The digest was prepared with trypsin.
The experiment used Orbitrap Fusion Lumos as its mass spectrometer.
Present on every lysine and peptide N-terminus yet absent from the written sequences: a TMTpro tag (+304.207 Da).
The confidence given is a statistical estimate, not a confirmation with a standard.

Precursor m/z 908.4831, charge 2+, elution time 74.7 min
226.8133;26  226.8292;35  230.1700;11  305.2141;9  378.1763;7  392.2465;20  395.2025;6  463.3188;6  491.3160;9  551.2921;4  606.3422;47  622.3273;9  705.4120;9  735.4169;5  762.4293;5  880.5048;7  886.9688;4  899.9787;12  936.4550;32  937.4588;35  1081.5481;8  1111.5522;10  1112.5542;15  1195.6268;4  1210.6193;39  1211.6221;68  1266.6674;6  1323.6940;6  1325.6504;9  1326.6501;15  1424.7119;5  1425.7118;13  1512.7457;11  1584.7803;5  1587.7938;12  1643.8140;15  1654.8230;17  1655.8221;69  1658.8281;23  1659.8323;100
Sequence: SVDVGTW[Dioxidation]IAGVGYR
Confidence in the match: probable, 90%
Mods: dioxidation on W7; Calculated mass: 1814.9488 Da; Mass error: +1.6 ppm; Bonds covered: 9 of 13
Peak labels: cleaved tag 305.2141, y3-NH3 378.1763, b1 392.2465, y3 395.2025, a2 463.3188, b2 491.3160, y5 551.2921, b3 606.3422, y6 622.3273, b4 705.4120, y7 735.4169, b5 762.4293, parent-NH3 2+ 899.9787, y8-NH3 936.4550, y8-NH3 M+1 937.4588, b7 1081.5481, y10 1111.5522, y11 1210.6193, y12 1325.6504, y12 M+1 1326.6501, y13 1424.7119